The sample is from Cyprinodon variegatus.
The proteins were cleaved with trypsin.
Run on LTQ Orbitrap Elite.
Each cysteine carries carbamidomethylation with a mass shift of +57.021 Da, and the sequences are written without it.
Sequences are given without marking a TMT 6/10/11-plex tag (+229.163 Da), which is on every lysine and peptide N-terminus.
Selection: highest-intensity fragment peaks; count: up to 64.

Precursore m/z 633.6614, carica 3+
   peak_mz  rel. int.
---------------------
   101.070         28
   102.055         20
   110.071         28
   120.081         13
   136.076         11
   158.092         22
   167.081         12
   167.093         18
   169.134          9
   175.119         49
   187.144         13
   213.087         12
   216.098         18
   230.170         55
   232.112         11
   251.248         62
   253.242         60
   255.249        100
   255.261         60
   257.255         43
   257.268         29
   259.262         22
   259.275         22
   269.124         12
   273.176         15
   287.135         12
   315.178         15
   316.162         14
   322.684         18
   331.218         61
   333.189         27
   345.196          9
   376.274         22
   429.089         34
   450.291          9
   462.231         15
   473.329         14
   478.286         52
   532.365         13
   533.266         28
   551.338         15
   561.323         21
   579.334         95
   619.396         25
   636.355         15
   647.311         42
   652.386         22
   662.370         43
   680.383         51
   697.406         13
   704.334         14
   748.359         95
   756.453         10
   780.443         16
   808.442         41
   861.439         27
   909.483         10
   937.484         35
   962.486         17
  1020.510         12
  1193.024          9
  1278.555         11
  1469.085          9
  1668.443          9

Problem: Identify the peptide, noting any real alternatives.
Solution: TFTTQETITNAESAR (prob. 99%)

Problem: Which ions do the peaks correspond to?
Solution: 175.119 y1 | 333.189 y3 | 462.231 y4 | 533.266 y5 | 647.311 y6 | 748.359 y7 | 861.439 y8 | 962.486 y9 | 331.218 b1 | 478.286 b2 | 579.334 b3 | 680.383 b4 | 808.442 b5 | 937.484 b6 | 158.092 y1-NH3 | 315.178 y3-H2O | 316.162 y3-NH3 | 561.323 b3-H2O | 662.370 b4-H2O | 450.291 a2 | 551.338 a3 | 652.386 a4 | 780.443 a5 | 909.483 a6 | 216.098 int. TN | 269.124 int. TNA-H2O | 287.135 int. TNA | 101.070 Imm-Q | 102.055 Imm-E | 120.081 Imm-F | 230.170 tag ion

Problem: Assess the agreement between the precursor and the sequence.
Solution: Calc. m/z 633.6601, error +2.1 ppm.

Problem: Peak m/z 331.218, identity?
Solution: It is b1 at m/z 331.218: the first residue (T), charge 1+.

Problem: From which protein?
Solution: Glucose-6-phosphate isomerase (A0A3Q2G2P3), residues 211 to 225.